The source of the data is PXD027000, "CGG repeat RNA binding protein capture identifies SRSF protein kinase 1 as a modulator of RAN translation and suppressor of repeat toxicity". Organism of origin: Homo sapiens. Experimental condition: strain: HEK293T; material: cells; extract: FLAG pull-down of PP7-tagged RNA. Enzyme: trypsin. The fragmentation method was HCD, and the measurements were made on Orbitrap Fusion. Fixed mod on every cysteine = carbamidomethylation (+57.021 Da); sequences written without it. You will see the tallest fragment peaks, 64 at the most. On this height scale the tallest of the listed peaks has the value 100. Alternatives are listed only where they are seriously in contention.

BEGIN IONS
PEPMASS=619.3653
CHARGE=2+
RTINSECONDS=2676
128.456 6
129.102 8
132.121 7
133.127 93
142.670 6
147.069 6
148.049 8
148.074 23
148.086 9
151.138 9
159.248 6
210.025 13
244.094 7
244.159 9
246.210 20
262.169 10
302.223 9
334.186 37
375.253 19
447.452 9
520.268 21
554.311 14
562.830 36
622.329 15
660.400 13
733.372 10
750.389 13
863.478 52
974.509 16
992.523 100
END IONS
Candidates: {"LK[+4.0251]ELQNEVEK[+4.0251]": 0.99}
Mods: a SILAC label on K2 and a SILAC label on K10 | Calculated monoisotopic mass: 1236.7165 Da | Mass error: -0.4 ppm | Cleavages seen: 6 of 9 | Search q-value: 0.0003 | Order not fixed by the main ion series: N6-E9
Labelled peaks: 133.127 = y1-H2O | 151.138 = y1 | 244.094 = internal-NE | 246.210 = b2 | 262.169 = y2-H2O | 375.253 = b3 | 554.311 = y9-NH3++ | 562.830 = y9++ | 622.329 = y5 | 733.372 = y6-NH3 | 750.389 = y6 | 863.478 = y7 | 974.509 = y8-H2O | 992.523 = y8